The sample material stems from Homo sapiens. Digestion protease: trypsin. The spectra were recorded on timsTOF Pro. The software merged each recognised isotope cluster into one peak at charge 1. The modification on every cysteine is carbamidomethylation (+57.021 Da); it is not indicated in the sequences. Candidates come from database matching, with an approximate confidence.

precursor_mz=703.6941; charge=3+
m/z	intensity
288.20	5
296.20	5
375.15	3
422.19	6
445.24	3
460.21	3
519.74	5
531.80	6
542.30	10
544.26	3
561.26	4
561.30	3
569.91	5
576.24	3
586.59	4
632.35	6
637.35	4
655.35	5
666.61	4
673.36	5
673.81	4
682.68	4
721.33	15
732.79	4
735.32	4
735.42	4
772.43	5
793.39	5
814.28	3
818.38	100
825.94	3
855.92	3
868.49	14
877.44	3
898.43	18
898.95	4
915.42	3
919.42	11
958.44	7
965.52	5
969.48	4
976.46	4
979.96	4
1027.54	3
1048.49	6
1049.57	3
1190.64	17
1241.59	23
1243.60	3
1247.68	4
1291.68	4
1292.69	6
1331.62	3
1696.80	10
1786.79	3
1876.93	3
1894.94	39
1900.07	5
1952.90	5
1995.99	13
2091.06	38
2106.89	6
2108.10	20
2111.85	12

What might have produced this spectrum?
- LTVVDKPDPPAGTPCASDIR: secure

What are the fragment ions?
y2 288.20, y5 561.30, y6 721.33, y7 818.38, y8 919.42, y9 976.46, y12 1241.59, y16 1696.80, y17 2+ 898.43, y18 1894.94, y19 1995.99, b8 868.49, b9 965.52, b10 2+ 531.80, b12 1190.64, b13 1291.68, y5-NH3 544.26, y9-H2O 958.44, y18-H2O 1876.93, b3-H2O 296.20, b13-H2O 2+ 637.35, b13 M+1 1292.69

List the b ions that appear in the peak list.
b8, b9, b10, b12 and b13.